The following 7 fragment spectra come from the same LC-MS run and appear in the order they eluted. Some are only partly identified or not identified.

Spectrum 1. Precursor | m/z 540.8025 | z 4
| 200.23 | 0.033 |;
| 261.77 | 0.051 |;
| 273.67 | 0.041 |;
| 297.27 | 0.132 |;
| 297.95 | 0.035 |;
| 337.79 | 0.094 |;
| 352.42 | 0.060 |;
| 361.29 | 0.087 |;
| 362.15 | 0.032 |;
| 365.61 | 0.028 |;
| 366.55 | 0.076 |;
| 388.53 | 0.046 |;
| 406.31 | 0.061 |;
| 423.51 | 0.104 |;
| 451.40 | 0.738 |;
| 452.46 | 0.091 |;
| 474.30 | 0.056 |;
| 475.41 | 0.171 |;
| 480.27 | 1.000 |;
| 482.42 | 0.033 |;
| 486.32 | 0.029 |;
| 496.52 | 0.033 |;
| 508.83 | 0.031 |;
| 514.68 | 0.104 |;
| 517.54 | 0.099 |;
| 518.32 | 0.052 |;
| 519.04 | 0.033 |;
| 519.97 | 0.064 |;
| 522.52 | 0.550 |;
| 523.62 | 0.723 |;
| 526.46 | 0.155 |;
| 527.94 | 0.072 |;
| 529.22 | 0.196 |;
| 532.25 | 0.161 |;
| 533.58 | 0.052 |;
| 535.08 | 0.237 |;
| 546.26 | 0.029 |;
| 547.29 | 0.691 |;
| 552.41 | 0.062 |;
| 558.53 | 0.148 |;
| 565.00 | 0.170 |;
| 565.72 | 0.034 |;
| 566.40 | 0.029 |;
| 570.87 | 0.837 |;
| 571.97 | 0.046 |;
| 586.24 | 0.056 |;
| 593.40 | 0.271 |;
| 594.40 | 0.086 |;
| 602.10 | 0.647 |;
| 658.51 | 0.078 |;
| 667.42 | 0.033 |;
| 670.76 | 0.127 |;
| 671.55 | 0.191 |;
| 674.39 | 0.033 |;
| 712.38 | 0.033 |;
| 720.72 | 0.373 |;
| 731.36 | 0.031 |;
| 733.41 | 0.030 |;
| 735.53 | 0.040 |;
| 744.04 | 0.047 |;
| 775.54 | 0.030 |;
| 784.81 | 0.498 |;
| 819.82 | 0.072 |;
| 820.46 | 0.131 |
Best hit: [TMTpro]-AVAQGNLSSADVQAAK[TMTpro] with a sodium ion in place of a proton (+21.982 Da) (unlocalised) [0.90]
Protein: Cytochrome b-c1 complex subunit 2, mitochondrial (Uqcrc2, Q9DB77)
Species: Mus musculus
Measured neutral mass: 2159.181 Da
Labelled peaks:
297.27 → y3++
361.29 → y4++
423.51 → b6++
451.40 → y1+
452.46 → y1+ 13C
475.41 → b2+
522.52 → y2+
523.62 → b8++
558.53 → y8++
593.40 → y3+
594.40 → y3+ 13C
602.10 → y9++
658.51 → y10++
670.76 → b11++
674.39 → b4+
720.72 → b12++
731.36 → b5+
744.04 → y12++
784.81 → b13++

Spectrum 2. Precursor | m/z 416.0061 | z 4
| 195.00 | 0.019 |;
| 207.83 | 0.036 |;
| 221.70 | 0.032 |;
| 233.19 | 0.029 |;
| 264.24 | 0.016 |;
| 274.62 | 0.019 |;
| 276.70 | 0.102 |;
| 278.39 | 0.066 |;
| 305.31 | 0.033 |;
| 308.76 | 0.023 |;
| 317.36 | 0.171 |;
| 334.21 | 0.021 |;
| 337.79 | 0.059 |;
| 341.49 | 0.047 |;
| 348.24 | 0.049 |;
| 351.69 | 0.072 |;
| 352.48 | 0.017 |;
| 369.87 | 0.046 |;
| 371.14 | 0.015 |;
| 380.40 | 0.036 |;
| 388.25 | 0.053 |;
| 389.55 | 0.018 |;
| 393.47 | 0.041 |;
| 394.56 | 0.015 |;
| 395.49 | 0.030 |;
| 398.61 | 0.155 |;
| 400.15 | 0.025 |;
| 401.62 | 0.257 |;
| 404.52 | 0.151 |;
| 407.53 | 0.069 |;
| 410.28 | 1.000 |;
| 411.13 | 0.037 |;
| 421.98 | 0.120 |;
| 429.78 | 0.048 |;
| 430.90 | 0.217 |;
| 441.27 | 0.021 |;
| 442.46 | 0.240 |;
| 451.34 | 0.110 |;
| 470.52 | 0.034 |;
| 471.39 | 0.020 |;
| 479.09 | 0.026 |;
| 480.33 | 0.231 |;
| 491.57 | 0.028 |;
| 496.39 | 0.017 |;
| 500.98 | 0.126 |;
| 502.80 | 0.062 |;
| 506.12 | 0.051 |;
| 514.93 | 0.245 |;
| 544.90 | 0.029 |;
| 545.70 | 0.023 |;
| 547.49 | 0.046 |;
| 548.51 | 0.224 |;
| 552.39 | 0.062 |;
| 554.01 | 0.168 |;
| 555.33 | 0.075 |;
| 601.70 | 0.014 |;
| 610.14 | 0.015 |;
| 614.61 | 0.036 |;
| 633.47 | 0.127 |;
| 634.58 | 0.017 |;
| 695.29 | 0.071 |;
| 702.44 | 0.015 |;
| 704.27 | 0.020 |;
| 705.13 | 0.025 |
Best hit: [TMTpro]-HLFTGPALS[Dehydrated]K[TMTpro] [0.85]; anything else [0.15]
Precursor error: -0.3 ppm
Intensity explained: 37%
Protein: Fumarylacetoacetase (Fah, P35505)
Species: Mus musculus
Measured neutral mass: 1659.995 Da
Labelled peaks:
317.36 → y3++
401.62 → y5++
421.98 → b5-H2O++
430.90 → b5++
442.46 → b1+
451.34 → y1+
480.33 → y7++
514.93 → b7++
554.01 → y8++
555.33 → b2+
633.47 → y3+
634.58 → y3+ 13C

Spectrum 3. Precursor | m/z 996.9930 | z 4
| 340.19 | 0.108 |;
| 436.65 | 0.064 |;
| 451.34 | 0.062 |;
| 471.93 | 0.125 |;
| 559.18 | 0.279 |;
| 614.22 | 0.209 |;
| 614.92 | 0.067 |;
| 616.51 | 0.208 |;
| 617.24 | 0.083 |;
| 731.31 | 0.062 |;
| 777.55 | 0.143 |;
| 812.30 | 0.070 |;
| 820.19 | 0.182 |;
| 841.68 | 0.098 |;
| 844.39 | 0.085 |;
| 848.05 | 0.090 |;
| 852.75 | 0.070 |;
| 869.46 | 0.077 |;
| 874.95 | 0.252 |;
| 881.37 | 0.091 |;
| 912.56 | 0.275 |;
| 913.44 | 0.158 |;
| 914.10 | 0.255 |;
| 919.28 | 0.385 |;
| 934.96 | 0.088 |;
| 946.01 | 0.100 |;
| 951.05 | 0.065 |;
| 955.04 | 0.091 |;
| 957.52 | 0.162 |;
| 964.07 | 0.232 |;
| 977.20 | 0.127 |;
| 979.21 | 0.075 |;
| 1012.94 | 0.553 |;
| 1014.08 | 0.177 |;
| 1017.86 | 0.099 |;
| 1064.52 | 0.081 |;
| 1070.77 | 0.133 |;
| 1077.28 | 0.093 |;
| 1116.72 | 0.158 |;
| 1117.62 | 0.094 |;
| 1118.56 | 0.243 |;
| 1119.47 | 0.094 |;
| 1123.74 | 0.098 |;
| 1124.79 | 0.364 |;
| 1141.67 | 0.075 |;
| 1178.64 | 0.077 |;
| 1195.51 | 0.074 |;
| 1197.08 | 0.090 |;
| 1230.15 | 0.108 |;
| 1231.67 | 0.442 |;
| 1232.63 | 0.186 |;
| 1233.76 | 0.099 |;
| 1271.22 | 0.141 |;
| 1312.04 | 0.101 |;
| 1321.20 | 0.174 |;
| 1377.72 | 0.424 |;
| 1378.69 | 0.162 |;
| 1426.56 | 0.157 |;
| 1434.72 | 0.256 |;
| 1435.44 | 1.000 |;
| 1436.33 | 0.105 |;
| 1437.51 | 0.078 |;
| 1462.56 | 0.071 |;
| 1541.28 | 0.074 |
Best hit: [TMTpro]-QLNQTASAPNHTADN[Deamidated]GVGAEEETLDPNQYYK[TMTpro] [0.65]; [TMTpro]-QLNQTASAPN[Deamidated]HTADNGVGAEEETLDPNQYYK[TMTpro] [0.10]; [TMTpro]-QLN[Deamidated]QTASAPNHTADNGVGAEEETLDPNQYYK[TMTpro] [0.05]; anything else [0.20]
The fragments leave the site open.
Measured neutral mass: 3983.943 Da
Labelled peaks, taking the likeliest candidate:
451.34 → y1+
614.22 → y2+
616.51 → y7++
777.55 → y3+
820.19 → b13++
852.75 → y11++
934.96 → b15++
1012.94 → b17++
1077.28 → b19++
1116.72 → y6+ or y17++
1118.56 → b8+
1119.47 → b8+ 13C
1197.08 → b21-H2O++
1231.67 → y7+
1232.63 → y7+ 13C
1321.20 → b23++
1377.72 → b24++
1435.44 → b25++

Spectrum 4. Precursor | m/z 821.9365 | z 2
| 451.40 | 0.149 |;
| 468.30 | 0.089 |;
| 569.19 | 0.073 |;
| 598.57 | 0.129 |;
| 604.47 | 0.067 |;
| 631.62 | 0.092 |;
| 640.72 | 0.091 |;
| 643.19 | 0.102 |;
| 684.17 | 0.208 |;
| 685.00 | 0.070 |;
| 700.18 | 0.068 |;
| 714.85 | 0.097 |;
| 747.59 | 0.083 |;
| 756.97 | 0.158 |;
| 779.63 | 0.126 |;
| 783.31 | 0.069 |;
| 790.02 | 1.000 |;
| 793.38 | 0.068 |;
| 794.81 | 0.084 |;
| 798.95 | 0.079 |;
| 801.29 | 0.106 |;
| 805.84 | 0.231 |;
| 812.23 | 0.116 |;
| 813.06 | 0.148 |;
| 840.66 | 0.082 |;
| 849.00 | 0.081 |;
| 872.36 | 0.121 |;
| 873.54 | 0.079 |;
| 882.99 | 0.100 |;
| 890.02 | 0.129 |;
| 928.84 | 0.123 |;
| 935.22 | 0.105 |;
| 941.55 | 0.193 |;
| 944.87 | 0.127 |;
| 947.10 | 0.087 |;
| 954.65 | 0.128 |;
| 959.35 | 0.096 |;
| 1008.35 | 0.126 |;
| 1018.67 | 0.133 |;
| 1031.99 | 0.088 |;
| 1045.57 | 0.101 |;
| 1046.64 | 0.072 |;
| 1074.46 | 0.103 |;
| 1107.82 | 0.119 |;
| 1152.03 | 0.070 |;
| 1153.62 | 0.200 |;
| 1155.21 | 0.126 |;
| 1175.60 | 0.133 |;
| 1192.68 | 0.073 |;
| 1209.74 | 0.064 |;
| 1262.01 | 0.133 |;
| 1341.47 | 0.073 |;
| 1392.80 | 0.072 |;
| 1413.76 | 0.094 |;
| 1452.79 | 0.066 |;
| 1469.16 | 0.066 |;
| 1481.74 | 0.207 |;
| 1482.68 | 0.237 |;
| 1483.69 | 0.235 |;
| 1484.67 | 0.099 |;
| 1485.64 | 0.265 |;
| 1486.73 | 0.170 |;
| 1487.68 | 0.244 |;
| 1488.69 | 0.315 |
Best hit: [TMTpro]-YTDT[Formyl]MTFK[TMTpro] [0.75]; [TMTpro]-YTDTMT[Formyl]FK[TMTpro] [0.10]
The fragments leave the site open.
Measured neutral mass: 1641.858 Da
Labelled peaks, taking the likeliest candidate:
451.40 → y1+
468.30 → b1+
569.19 → b2+
598.57 → y2+
684.17 → b3+
685.00 → b3+ 13C
813.06 → precursor-H2O++
941.55 → y5-H2O+
959.35 → y5+
1045.57 → b6+
1046.64 → b6+ 13C
1074.46 → y6+
1175.60 → y7+
1192.68 → b7+

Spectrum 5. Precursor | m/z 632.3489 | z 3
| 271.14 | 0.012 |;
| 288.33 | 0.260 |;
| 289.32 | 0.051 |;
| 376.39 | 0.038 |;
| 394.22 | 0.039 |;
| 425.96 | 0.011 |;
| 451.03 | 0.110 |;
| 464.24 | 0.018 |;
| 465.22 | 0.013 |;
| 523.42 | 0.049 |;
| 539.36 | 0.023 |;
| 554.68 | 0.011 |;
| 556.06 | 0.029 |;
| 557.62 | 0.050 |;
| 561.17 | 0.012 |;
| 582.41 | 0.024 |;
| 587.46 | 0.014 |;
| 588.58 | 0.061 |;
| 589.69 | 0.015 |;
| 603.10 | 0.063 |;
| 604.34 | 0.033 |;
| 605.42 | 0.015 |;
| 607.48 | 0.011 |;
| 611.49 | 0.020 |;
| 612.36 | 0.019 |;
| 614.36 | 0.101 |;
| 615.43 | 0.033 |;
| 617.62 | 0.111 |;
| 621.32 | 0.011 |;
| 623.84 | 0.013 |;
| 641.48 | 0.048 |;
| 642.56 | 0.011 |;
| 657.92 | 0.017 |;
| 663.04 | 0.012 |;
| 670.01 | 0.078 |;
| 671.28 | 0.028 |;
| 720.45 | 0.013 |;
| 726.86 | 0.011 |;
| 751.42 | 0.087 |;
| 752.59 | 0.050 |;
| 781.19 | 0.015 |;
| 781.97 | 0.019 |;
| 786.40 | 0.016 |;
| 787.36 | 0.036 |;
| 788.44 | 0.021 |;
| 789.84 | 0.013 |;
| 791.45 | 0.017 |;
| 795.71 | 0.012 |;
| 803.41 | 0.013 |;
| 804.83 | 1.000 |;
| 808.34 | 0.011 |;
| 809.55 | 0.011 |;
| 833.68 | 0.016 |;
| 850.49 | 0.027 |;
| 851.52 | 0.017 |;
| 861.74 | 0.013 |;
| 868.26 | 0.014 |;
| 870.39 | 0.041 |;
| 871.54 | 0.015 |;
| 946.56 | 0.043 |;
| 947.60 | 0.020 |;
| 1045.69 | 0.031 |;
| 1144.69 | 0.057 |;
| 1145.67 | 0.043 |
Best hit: [TMTpro]-GENLS[Formyl]LVVHGPGDIR [0.80]; anything else [0.20]
Measured neutral mass: 1894.025 Da
Labelled peaks:
288.33 → y2+
376.39 → y7++
539.36 → y5-H2O+
614.36 → y6+
615.43 → y6+ 13C
641.48 → b9++
670.01 → b10++
751.42 → y7+
752.59 → y7+ 13C
804.83 → b13++
850.49 → y8+
851.52 → y8+ 13C
946.56 → b6+
947.60 → b6+ 13C
1045.69 → b7+
1144.69 → b8+
1145.67 → b8+ 13C

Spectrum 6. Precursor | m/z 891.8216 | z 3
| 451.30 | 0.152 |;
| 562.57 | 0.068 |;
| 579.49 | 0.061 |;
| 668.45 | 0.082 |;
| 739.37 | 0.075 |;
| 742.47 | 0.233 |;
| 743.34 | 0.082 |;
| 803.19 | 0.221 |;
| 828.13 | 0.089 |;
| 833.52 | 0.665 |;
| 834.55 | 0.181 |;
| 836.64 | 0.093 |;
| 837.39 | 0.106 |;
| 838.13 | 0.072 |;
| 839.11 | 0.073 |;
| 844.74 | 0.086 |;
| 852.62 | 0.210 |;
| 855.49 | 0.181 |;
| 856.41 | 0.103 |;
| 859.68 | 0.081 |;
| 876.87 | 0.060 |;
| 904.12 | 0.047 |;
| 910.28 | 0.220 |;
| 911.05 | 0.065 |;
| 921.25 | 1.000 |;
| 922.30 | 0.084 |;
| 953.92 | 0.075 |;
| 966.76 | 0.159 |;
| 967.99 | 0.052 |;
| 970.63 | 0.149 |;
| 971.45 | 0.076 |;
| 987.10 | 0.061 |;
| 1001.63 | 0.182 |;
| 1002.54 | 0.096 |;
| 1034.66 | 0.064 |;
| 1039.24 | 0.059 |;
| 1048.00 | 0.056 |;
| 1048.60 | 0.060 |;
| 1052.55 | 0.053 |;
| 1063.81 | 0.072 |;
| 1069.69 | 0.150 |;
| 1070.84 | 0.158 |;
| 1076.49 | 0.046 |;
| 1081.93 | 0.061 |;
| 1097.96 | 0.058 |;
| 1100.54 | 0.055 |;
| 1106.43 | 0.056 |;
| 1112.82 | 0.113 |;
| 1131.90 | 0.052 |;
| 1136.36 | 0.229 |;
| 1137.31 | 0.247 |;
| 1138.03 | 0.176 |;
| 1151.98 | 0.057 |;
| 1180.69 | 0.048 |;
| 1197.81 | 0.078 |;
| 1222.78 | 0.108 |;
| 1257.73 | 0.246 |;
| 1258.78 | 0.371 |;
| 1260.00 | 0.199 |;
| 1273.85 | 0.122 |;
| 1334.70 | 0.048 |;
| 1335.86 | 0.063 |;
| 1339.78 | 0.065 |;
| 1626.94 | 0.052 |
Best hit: [TMTpro]-LGQS[Formyl]DPAPLQHQVDIYQK[TMTpro] [0.85]; anything else [0.15]
Precursor error: +0.4 ppm
Intensity explained: 55%
Measured neutral mass: 2672.443 Da
Labelled peaks:
451.30 → y1+
579.49 → y2+
742.47 → y3+
743.34 → y3+ 13C
803.19 → b12++
828.13 → y11-H2O++
833.52 → b5+
834.55 → b5+ 13C
837.39 → y11++
852.62 → b13++
855.49 → y4+
856.41 → y4+ 13C
910.28 → b14++
921.25 → y13++
966.76 → b15++
970.63 → y5+
971.45 → y5+ 13C
1001.63 → b7+
1002.54 → b7+ 13C
1039.24 → b16-H2O++
1069.69 → y6+
1180.69 → y7-NH3+
1197.81 → y7+
1334.70 → y8+
1339.78 → b10+

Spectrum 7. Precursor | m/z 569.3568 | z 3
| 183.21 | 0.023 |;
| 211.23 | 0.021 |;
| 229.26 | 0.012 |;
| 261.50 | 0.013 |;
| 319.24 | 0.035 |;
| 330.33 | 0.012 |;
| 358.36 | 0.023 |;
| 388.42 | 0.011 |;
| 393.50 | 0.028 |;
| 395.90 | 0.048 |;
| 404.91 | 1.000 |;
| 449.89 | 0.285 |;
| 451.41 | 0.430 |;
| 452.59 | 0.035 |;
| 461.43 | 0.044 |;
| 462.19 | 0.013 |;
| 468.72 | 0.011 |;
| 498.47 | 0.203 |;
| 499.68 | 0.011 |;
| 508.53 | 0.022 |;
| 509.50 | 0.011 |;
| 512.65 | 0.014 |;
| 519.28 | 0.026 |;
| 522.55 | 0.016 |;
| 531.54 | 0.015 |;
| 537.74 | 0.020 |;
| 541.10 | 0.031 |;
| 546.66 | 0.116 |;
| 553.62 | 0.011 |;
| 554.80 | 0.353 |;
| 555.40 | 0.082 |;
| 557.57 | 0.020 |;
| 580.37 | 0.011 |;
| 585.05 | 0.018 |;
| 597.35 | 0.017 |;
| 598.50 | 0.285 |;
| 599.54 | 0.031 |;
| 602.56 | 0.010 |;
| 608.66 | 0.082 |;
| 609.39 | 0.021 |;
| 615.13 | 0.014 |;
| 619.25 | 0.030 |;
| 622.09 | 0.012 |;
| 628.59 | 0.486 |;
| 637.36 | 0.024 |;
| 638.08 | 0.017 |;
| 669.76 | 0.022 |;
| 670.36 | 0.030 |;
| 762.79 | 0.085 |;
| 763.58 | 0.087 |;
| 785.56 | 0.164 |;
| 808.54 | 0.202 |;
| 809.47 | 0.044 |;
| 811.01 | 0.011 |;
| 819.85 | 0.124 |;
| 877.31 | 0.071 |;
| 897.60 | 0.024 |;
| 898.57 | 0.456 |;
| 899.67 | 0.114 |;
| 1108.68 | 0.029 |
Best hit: [TMTpro]-FGLYLPLFK[TMTpro] [0.99]
Precursor error: +1.3 ppm
Intensity explained: 76%
Protein: Electrogenic aspartate/glutamate antiporter SLC25A13, mitochondrial (Slc25a13, Q9QXX4)
Species: Mus musculus
Measured neutral mass: 1705.049 Da
Labelled peaks:
393.50 → b4++
395.90 → y4-H2O++
404.91 → y4++
449.89 → b5++
451.41 → y1+
452.59 → y1+ 13C
461.43 → y5++
498.47 → b6++
554.80 → b7++
598.50 → y2+
628.59 → b8++
785.56 → b4+
808.54 → y4+
809.47 → y4+ 13C
898.57 → b5+
899.67 → b5+ 13C
1108.68 → b7+

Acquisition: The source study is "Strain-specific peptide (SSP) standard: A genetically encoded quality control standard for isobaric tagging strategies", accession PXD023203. The specimen is from Mus musculus. A TMTpro 16-plex reference sample built from liver proteomes of eight genetically divergent mouse strains serves as a standard to measure reporter-ion interference, using peptides carrying strain-specific missense variants. The same mixed standard was injected in triplicate with three acquisition methods (high-resolution MS2, SPS-MS3, real-time-search MS3), each with and without FAIMS ion mobility. Experimental condition: material: liver; mixed channels: liver from 8 mouse strains (129S1/SvImJ, A/J, C57BL/6J, CAST/EiJ, NOD/ShiLtJ, NZO/HlLtJ, PWK/PhJ, WSB/EiJ). Digestion protease: trypsin. Recorded with CID fragmentation (instrument: Orbitrap Eclipse). MS2 resolution: low (0.5 m/z tolerance).